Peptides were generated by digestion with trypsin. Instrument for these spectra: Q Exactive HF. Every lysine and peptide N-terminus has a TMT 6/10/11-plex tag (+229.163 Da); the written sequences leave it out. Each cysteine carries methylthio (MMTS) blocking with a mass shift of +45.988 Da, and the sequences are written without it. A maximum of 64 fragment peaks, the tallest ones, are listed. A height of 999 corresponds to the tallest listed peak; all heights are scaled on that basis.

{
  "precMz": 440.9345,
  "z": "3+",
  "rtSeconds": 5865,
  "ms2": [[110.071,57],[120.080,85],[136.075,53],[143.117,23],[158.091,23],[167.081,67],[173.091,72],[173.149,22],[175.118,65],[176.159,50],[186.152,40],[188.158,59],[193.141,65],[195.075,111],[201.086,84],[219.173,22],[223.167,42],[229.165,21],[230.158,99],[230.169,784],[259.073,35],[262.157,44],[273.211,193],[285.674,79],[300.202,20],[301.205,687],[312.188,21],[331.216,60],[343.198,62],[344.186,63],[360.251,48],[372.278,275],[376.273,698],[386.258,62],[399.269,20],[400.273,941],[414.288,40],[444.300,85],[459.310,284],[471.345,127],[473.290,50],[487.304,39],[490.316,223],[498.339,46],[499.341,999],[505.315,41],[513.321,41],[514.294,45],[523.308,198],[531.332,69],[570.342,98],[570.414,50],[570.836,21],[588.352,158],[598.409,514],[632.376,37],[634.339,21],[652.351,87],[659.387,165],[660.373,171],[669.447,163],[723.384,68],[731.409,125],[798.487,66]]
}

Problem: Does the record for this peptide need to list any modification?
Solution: Yes. To be listed: oxidation on M7.

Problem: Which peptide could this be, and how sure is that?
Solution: AVVVAEM[+15.9949]K
Estimated probability: 99%

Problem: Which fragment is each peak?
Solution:
m/z 173.091: AE-CO internal
m/z 201.086: AE internal
m/z 230.158: y2-CH4SO++
m/z 230.169: whole tag
m/z 262.157: y2++
m/z 273.211: a1
m/z 301.205: b1
m/z 372.278: a2
m/z 376.273: y1
m/z 400.273: b2
m/z 459.310: y2-CH4SO
m/z 471.345: a3
m/z 499.341: b3
m/z 523.308: y2
m/z 570.414: a4
m/z 588.352: y3-CH4SO
m/z 598.409: b4
m/z 634.339: y3-H2O
m/z 652.351: y3
m/z 659.387: y4-CH4SO
m/z 669.447: b5
m/z 723.384: y4
m/z 798.487: b6

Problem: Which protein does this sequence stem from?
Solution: Argininosuccinate lyase (Asl, P20673, Rattus norvegicus), residues 394 to 401.

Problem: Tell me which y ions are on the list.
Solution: y1, y2, y3 and y4.